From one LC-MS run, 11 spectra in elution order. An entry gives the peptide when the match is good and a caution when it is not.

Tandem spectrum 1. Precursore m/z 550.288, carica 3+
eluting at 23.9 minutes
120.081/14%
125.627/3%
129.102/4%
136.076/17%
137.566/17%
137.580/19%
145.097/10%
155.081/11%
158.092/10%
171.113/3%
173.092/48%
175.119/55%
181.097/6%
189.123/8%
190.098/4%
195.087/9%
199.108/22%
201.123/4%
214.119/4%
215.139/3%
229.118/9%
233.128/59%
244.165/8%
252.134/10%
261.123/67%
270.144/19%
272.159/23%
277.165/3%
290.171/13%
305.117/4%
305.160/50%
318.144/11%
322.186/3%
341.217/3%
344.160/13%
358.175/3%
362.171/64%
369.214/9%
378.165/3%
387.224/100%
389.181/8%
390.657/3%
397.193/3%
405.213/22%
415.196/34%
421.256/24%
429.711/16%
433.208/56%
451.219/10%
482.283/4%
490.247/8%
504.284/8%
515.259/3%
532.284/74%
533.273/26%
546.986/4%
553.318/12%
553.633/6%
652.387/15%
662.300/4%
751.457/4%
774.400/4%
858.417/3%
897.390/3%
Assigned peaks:
m/z 175.119: y1 +R
m/z 482.283: y4 +HLG
m/z 553.318: y5 +A
m/z 277.165: y5^2+
m/z 652.387: y6 +V
m/z 751.457: y7 +V
m/z 195.087: b2 +GH
m/z 897.390: b8
m/z 158.092: y1-NH3
m/z 390.657: b7-H2O^2+
ID: GHNVETC[+57.0215]VVVAHLGR via the M+1 peak [speculative, 35%]

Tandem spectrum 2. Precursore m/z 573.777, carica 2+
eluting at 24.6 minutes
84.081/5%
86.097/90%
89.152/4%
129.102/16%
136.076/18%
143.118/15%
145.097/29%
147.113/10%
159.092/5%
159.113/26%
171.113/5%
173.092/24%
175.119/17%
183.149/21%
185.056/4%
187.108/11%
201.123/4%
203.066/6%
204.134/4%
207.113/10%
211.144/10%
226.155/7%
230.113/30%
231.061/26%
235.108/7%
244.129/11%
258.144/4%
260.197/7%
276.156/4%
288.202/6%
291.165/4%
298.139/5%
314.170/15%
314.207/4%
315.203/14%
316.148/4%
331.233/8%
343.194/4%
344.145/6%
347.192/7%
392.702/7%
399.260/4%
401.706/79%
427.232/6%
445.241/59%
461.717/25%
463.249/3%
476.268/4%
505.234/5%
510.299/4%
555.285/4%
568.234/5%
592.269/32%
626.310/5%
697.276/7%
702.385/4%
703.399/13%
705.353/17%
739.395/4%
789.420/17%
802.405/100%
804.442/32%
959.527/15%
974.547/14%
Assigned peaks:
m/z 175.119: y1 +R
m/z 505.234: y4 +NSE
m/z 592.269: y5 +S
m/z 705.353: y6 +L
m/z 802.405: y7 +P
m/z 401.706: y7^2+
m/z 231.061: b2 +DD
m/z 344.145: b3 +I
m/z 392.702: y7-H2O^2+
m/z 203.066: a2
m/z 316.148: a3
m/z 183.149: internal IP-CO
m/z 201.123: internal LS
m/z 211.144: internal IP
m/z 86.097: imm(L/I)
ID: DDIPLSNSER via the M+1 peak [firm, 99%]
Matched intensity: 44% | Backbone bonds with an ion: 6 of 9 | From protein: non-specific serine/threonine protein kinase (PSYICH_LOCUS4557, A0A9P0CR31) | Protein positions: 2603-2612 | Order not shown by the fragments: N7-E9

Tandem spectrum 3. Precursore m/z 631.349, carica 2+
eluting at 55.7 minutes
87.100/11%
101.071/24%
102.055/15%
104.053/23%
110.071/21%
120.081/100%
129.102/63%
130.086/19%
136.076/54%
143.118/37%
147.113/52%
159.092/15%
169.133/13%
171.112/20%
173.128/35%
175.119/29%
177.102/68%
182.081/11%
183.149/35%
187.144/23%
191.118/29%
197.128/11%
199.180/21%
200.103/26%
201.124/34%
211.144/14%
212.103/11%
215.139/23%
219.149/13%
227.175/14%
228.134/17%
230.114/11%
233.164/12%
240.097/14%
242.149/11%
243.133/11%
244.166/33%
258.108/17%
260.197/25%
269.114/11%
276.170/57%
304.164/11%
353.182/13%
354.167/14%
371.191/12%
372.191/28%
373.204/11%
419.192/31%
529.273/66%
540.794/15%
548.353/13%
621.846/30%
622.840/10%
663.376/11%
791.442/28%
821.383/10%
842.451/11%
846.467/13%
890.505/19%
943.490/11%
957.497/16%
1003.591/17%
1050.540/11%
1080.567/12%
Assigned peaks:
m/z 175.119: y1 +R
m/z 548.353: y4 +IFI
m/z 663.376: y5 +D
m/z 791.442: y6 +Q
m/z 890.505: y7 +V
m/z 1003.591: y8 +L
m/z 258.108: b2 +QE
m/z 371.191: b3 +L
m/z 240.097: b2-H2O
m/z 353.182: b3-H2O
m/z 354.167: b3-NH3
m/z 101.071: a1
m/z 230.114: a2
m/z 621.846: prec-H2O^2+
m/z 102.055: imm(E)
m/z 120.081: imm(F)
ID: QELVQDIFIR via the M+1 peak [firm, 99%]
Matched intensity: 25% | Backbone bonds with an ion: 6 of 9 | From protein: RAVE complex protein Rav1 C-terminal domain-containing protein (PSYICH_LOCUS7139, A0A9P0CXE4) | Protein positions: 2602-2611 | Order not shown by the fragments: Q1-E2, I7-I9

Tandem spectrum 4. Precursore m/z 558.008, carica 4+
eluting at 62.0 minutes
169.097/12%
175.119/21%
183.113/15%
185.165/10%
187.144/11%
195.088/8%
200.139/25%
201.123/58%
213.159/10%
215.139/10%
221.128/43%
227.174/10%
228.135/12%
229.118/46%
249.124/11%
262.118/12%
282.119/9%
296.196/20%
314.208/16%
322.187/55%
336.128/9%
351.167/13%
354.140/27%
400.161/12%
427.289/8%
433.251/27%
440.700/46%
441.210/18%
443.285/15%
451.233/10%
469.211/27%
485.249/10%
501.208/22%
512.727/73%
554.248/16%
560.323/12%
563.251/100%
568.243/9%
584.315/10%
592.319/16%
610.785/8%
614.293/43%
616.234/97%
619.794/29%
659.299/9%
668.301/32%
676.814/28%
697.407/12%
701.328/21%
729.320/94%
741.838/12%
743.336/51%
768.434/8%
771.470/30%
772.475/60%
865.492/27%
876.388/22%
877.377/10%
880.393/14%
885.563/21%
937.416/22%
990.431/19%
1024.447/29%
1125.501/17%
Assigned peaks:
m/z 175.119: y1 +R
m/z 322.187: y2 +F
m/z 451.233: y3 +E
m/z 614.293: y4 +Y
m/z 743.336: y5 +E
m/z 880.393: y6 +H
m/z 440.700: y6^2+
m/z 937.416: y7 +G
m/z 469.211: y7^2+
m/z 1024.447: y8 +S
m/z 512.727: y8^2+
m/z 1125.501: y9 +T
m/z 563.251: y9^2+
m/z 619.794: y10^2+ +L
m/z 676.814: y11^2+ +N
m/z 354.140: b3 +DTH
m/z 501.208: b4 +F
m/z 616.234: b5 +D
m/z 729.320: b6 +L
m/z 876.388: b7 +F
m/z 990.431: b8 +N
m/z 554.248: y9-H2O^2+
m/z 610.785: y10-H2O^2+
m/z 668.301: y11-NH3^2+
m/z 741.838: y12-NH3^2+
m/z 336.128: b3-H2O
m/z 701.328: a6
m/z 187.144: internal LT-CO
m/z 195.088: internal GH
m/z 200.139: internal NL-CO
m/z 201.123: internal DL-CO
m/z 215.139: internal LT
m/z 228.135: internal NL
m/z 229.118: internal DL
m/z 262.118: internal FN
m/z 282.119: internal SGH
m/z 400.161: internal HFD
ID: DTHFDLFNLTSGHEYEFR via the M+1 peak [firm, 99%]
Matched intensity: 71% | Backbone bonds with an ion: 15 of 17 | From protein: non-specific serine/threonine protein kinase (PSYICH_LOCUS4557, A0A9P0CR31) | Protein positions: 7065-7082 | Order not shown by the fragments: D1-H3

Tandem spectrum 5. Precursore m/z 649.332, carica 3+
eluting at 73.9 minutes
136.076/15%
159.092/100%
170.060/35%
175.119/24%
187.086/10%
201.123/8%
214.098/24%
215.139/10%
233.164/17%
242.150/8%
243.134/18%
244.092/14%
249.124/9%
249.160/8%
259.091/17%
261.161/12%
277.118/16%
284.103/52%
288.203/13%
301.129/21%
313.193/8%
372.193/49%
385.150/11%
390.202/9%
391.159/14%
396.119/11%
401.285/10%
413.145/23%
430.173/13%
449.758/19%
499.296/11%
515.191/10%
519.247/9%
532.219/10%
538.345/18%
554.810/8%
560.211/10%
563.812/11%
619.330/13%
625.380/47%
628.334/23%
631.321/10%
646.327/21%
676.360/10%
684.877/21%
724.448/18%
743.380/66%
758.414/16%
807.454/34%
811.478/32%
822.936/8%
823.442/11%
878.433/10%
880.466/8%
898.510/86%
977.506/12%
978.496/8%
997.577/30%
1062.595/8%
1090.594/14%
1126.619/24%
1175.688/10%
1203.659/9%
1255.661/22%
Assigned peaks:
m/z 175.119: y1 +R
m/z 288.203: y2 +I
m/z 401.285: y3 +L
m/z 538.345: y4 +H
m/z 625.380: y5 +S
m/z 313.193: y5^2+
m/z 724.448: y6 +V
m/z 811.478: y7 +S
m/z 898.510: y8 +S
m/z 449.758: y8^2+
m/z 997.577: y9 +V
m/z 499.296: y9^2+
m/z 1126.619: y10 +E
m/z 563.812: y10^2+
m/z 1255.661: y11 +E
m/z 628.334: y11^2+
m/z 684.877: y12^2+ +L
m/z 758.414: y13^2+ +F
m/z 822.936: y14^2+ +E
m/z 301.129: b2 +WN
m/z 430.173: b3 +E
m/z 261.161: y4-NH3^2+
m/z 554.810: y10-H2O^2+
m/z 619.330: y11-H2O^2+
m/z 676.360: y12-NH3^2+
m/z 284.103: b2-NH3
m/z 413.145: b3-NH3
m/z 560.211: b4-NH3
m/z 215.139: internal LE-CO
m/z 243.134: internal LE
m/z 244.092: internal NE
m/z 249.124: internal EF-CO
m/z 259.091: internal EE
m/z 277.118: internal EF
m/z 372.193: internal EFL-H2O
m/z 390.202: internal EFL
m/z 391.159: internal NEF
m/z 519.247: internal EFLE
m/z 159.092: imm(W)
m/z 823.442: y14^2+ iso1
ID: WNEFLEEVSSVSHLIR via the M+1 peak [firm, 99%]
Matched intensity: 70% | Backbone bonds with an ion: 14 of 15 | From protein: KASH domain-containing protein (PSYICH_LOCUS12718, A0A9P0D983) | Protein positions: 15146-15161 | Order not shown by the fragments: W1-N2

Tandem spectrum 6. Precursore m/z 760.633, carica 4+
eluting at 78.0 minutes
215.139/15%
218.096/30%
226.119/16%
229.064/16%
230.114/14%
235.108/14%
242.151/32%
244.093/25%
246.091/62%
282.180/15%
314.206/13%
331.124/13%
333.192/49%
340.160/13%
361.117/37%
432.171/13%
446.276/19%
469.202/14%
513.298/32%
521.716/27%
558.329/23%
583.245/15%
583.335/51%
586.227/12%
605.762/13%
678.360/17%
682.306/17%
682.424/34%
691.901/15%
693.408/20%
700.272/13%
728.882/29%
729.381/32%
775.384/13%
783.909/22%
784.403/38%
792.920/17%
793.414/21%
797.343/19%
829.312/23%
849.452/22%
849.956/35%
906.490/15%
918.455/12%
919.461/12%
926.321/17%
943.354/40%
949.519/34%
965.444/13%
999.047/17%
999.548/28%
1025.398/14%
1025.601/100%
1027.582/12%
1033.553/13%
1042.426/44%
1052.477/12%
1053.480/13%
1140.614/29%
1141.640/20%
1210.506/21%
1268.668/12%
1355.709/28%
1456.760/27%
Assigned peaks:
m/z 333.192: y2 +WK
m/z 446.276: y3 +I
m/z 583.335: y4 +H
m/z 1025.601: y8
m/z 513.298: y8^2+
m/z 1140.614: y9 +D
m/z 1268.668: y10 +Q
m/z 1355.709: y11 +S
m/z 678.360: y11^2+
m/z 1456.760: y12 +T
m/z 728.882: y12^2+
m/z 792.920: y13^2+ +Q
m/z 849.452: y14^2+ +L
m/z 949.519: y16^2+ +SL
m/z 999.047: y17^2+ +V
m/z 246.091: b2 +NM
m/z 361.117: b3 +D
m/z 586.227: b5 +PQ
m/z 700.272: b6 +N
m/z 829.312: b7 +E
m/z 943.354: b8 +N
m/z 1042.426: b9 +V
m/z 783.909: y13-H2O^2+
m/z 784.403: y13-NH3^2+
m/z 229.064: b2-NH3
m/z 926.321: b8-NH3
m/z 1025.398: b9-NH3
m/z 1210.506: b11-H2O
m/z 218.096: a2
m/z 226.119: internal PQ
m/z 230.114: internal QT
m/z 242.151: internal LQ
m/z 244.093: internal NE
m/z 314.206: internal SLL
m/z 331.124: internal SQD
m/z 340.160: internal PQN
m/z 432.171: internal TSQD
m/z 469.202: internal PQNE
m/z 583.245: internal PQNEN
m/z 693.408: internal PFVVHI
m/z 729.381: y12^2+ iso1
m/z 793.414: y13^2+ iso1
m/z 849.956: y14^2+ iso1
m/z 999.548: y17^2+ iso1
ID: NMDPQNENVVSLLQTSQDPFVVHIWK via the M+1 peak [firm, 99%]
Matched intensity: 78% | Backbone bonds with an ion: 18 of 25 | From protein: Myosin heavy chain, non-muscle (PSYICH_LOCUS2261, A0A9P0CKH4) | Protein positions: 622-647 | Order not shown by the fragments: N1-M2, P4-Q5, S11-L12, P19-V22, W25-K26

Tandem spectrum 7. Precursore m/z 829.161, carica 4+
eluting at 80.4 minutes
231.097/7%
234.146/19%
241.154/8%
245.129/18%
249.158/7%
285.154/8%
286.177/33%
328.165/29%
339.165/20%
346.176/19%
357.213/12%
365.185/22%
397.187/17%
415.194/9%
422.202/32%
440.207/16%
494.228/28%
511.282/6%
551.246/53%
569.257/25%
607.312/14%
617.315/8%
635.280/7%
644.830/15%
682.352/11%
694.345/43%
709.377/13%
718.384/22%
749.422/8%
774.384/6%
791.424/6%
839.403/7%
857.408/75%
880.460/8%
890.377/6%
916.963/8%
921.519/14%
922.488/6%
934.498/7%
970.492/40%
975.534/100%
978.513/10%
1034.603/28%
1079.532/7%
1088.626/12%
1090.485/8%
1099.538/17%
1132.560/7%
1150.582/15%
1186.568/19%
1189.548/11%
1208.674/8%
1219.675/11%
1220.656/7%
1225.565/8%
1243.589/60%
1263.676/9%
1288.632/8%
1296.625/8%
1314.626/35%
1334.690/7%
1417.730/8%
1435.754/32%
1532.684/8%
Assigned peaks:
m/z 234.146: y2 +SK
m/z 365.185: y3 +M
m/z 494.228: y4 +E
m/z 607.312: y5 +L
m/z 694.345: y6 +S
m/z 857.408: y7 +Y
m/z 970.492: y8 +I
m/z 1099.538: y9 +E
m/z 1186.568: y10 +S
m/z 1243.589: y11 +G
m/z 1314.626: y12 +A
m/z 1532.684: y14 +SM
m/z 286.177: b3 +TAI
m/z 357.213: b4 +A
m/z 921.519: b10
m/z 1034.603: b11 +L
m/z 1219.675: b13 +GQ
m/z 1334.690: b14 +D
m/z 1435.754: b15 +T
m/z 718.384: b15^2+
m/z 339.165: y6-NH3^2+
m/z 839.403: y7-H2O
m/z 1225.565: y11-H2O
m/z 1296.625: y12-H2O
m/z 511.282: b6-H2O
m/z 1417.730: b15-H2O
m/z 709.377: b15-H2O^2+
m/z 245.129: internal PF
m/z 328.165: internal TPF-H2O
m/z 346.176: internal TPF
ID: TAIATALAHALGQDTPFTSMAGSEIYSLEMSK via the M+1 peak [firm, 99%]
Matched intensity: 58% | Backbone bonds with an ion: 19 of 31 | From protein: RuvB-like helicase (PSYICH_LOCUS12951, A0A9P0GEB5) | Protein positions: 83-114 | Order not shown by the fragments: T1-I3, T5-A10, G12-Q13, P16-T18, S19-M20, S31-K32

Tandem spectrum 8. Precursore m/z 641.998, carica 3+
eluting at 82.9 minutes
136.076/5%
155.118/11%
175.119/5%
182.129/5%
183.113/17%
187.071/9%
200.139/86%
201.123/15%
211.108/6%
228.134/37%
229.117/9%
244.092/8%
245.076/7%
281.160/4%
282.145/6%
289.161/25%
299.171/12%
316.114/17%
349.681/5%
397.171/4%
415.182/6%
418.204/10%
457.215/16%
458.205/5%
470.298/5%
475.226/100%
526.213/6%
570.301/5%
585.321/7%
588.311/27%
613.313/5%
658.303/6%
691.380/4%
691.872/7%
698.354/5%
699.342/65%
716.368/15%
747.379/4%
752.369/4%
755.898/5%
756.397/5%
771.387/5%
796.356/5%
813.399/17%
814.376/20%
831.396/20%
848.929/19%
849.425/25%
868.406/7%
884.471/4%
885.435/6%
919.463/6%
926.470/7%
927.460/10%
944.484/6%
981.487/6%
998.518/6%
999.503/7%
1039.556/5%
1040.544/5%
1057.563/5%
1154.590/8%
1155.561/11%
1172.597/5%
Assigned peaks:
m/z 175.119: y1 +R
m/z 289.161: y3 +GG
m/z 418.204: y4 +E
m/z 475.226: y5 +G
m/z 588.311: y6 +I
m/z 716.368: y7 +Q
m/z 926.470: y9 +LD[-18.0106]
m/z 1039.556: y10 +L
m/z 1154.590: y11 +D
m/z 691.380: y13^2+ +VK
m/z 755.898: y14^2+ +E
m/z 848.929: y16^2+ +AD
m/z 228.134: b2 +NL
m/z 299.171: b3 +A
m/z 885.435: b8
m/z 998.518: b9 +L
m/z 457.215: y5-H2O
m/z 458.205: y5-NH3
m/z 570.301: y6-H2O
m/z 698.354: y7-H2O
m/z 699.342: y7-NH3
m/z 349.681: y7-H2O^2+
m/z 796.356: y8-NH3
m/z 747.379: y14-NH3^2+
m/z 211.108: b2-NH3
m/z 281.160: b3-H2O
m/z 282.145: b3-NH3
m/z 397.171: b4-NH3
m/z 526.213: b5-NH3
m/z 868.406: b8-NH3
m/z 981.487: b9-NH3
m/z 200.139: a2
m/z 187.071: internal AD
m/z 201.123: internal EV-CO
m/z 229.117: internal EV
m/z 244.092: internal GEG
m/z 245.076: internal DE
m/z 316.114: internal ADE
m/z 415.182: internal ADEV
m/z 470.298: internal KDLL
m/z 756.397: y14^2+ iso1
m/z 849.425: y16^2+ iso1
ID: NLADEVKDLLD[-18.0106]QIGEGGR [tentative, 60%]

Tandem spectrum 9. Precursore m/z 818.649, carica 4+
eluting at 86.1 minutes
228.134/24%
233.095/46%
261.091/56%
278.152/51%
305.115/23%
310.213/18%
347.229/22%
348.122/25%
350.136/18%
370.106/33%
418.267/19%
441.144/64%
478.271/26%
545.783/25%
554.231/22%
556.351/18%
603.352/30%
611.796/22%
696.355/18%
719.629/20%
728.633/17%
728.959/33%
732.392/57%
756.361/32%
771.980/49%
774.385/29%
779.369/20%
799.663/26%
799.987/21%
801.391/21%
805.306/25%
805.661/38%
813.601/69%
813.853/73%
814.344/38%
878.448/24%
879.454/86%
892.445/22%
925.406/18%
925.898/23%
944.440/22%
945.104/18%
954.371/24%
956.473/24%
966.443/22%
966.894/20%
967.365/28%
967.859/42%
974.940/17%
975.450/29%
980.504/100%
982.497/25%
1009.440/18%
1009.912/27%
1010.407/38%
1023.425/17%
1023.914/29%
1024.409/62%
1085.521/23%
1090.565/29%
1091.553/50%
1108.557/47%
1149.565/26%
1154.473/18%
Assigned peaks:
m/z 347.229: y3 +TVK
m/z 418.267: y4 +A
m/z 603.352: y6 +NA
m/z 732.392: y7 +E
m/z 879.454: y8 +F
m/z 980.504: y9 +T
m/z 1108.557: y10 +Q
m/z 261.091: b2 +ME
m/z 348.122: b3 +S
m/z 925.406: b17^2+
m/z 974.940: b18^2+ +V
m/z 1090.565: y10-H2O
m/z 545.783: y10-H2O^2+
m/z 954.371: b8-H2O
m/z 233.095: a2
m/z 350.136: internal SFD
m/z 975.450: b18^2+ iso1
ID: MESFDFNTVVVDGHDVGVLVQTFENAATVK via the M+3 peak [tentative, 45%]; else MESFDFN[+0.9840]TVVVDGHDVGVLVQTFENAATVK via the M+2 peak [tentative, 40%]
From protein: transketolase (PSYICH_LOCUS14143, A0A9P0DD90) | Protein positions: 202-231

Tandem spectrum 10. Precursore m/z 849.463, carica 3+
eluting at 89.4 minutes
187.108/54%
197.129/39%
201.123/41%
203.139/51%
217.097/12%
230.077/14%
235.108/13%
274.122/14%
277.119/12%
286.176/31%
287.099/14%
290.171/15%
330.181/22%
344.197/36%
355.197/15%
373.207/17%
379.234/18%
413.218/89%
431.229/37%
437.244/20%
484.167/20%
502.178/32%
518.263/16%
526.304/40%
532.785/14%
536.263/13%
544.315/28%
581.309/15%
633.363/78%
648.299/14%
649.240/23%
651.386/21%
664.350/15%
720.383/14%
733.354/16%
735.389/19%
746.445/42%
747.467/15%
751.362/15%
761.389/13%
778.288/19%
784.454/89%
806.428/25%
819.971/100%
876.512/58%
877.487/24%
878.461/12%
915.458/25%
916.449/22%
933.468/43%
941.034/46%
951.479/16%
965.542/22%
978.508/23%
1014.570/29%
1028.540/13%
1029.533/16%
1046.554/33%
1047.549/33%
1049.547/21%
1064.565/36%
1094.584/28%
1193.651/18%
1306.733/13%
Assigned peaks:
m/z 651.386: y5
m/z 965.542: y8 +NSI
m/z 1094.584: y9 +E
m/z 1193.651: y10 +V
m/z 1306.733: y11 +L
m/z 230.077: b2 +ND
m/z 287.099: b3 +G
ID: NDGVGLLAVNDGILVENSIYSILR via the M+2 peak [good, 90%]
Matched intensity: 7% | Backbone bonds with an ion: 7 of 23 | From protein: Farnesyl pyrophosphate synthase (PSYICH_LOCUS1910, A0A9P0G788) | Protein positions: 201-224 | Order not shown by the fragments: N1-D2, V4-I13, N17-I19, Y20-R24

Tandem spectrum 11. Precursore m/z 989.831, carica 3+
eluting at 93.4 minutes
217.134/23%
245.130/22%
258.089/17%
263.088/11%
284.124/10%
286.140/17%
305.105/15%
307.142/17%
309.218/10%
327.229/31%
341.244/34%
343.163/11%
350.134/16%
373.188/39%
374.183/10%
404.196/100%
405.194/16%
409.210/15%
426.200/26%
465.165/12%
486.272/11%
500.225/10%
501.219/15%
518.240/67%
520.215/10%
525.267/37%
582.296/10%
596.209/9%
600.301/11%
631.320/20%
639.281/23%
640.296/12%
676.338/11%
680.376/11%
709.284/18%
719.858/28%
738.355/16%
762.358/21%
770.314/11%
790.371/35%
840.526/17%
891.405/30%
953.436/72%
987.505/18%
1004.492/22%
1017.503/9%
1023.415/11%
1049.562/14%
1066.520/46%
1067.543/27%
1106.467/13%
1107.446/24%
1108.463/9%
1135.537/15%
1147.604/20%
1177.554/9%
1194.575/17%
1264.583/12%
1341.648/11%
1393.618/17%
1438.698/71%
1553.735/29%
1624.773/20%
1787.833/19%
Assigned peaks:
m/z 409.210: y3 +FDK
m/z 676.338: y6 +D[-18.0106]GI
m/z 790.371: y7 +N
m/z 953.436: y8 +Y
m/z 1066.520: y9 +L
m/z 1194.575: y10 +Q
m/z 1341.648: y11 +F
m/z 1438.698: y12 +P
m/z 719.858: y12^2+
m/z 1553.735: y13 +D
m/z 1624.773: y14 +A
m/z 1787.833: y15 +Y
m/z 286.140: b3 +DAV
m/z 343.163: b4 +G
m/z 600.301: b7 +TVG
m/z 1177.554: y10-NH3
m/z 426.200: b5-H2O
m/z 525.267: b6-H2O
m/z 582.296: b7-H2O
m/z 1049.562: b12-H2O
m/z 284.124: internal ADP
m/z 350.134: internal YAD
m/z 373.188: internal PFQ
m/z 486.272: internal PFQL
ID: DAVGTVGPVSIAIYADPFQLYND[-18.0106]GIFDK [good, 85%]
Matched intensity: 42% | Backbone bonds with an ion: 14 of 27 | From protein: Uncharacterized protein (PSYICH_LOCUS10087, A0A9P0GHP2) | Protein positions: 228-255 | Order not shown by the fragments: D1-V3, T5-G7, P8-I13, D23-I25, F26-K28

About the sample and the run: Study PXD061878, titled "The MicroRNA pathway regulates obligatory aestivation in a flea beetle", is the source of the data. The sample originates from Psylliodes chrysocephalus. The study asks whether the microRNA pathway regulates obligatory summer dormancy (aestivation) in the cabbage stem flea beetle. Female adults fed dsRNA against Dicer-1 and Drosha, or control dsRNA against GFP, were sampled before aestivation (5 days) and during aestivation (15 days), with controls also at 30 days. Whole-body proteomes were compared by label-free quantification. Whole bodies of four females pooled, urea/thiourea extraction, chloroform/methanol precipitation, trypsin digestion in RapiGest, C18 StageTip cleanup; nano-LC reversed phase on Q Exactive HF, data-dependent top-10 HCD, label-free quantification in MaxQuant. Recorded for this sample: material: whole body, adult females (pool of 4). Protein digestion was performed with trypsin. These are HCD spectra.